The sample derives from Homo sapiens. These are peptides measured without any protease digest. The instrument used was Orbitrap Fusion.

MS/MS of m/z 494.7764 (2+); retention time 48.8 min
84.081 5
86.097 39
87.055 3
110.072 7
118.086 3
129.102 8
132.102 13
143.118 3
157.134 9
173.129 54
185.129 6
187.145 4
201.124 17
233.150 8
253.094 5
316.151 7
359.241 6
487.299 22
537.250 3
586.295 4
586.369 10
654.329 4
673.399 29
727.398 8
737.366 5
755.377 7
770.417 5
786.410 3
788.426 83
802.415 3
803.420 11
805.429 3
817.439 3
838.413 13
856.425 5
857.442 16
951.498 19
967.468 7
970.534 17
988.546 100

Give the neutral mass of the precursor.
987.538 Da. Working: subtract the proton mass 1.00728 from the m/z, then multiply by 2.

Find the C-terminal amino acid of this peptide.
Leucine or isoleucine, written L/I.

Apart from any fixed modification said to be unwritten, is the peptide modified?
No modification to report.

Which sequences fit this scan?
1. SLDSVQRAL 0.99

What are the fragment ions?
* 132.102 = y1+ +L
* 359.241 = y3+ +RA
* 487.299 = y4+ +Q
* 586.369 = y5+ +V
* 673.399 = y6+ +S
* 788.426 = y7+ +D
* 201.124 = b2+ +SL
* 316.151 = b3+ +D
* 786.410 = b7+
* 857.442 = b8+ +A
* 185.129 = y2-H2O+
* 770.417 = y7-H2O+
* 173.129 = a2+
* 988.546 = precursor+
* 86.097 = imm(L/I)

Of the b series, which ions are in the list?
b2, b3, b7 and b8.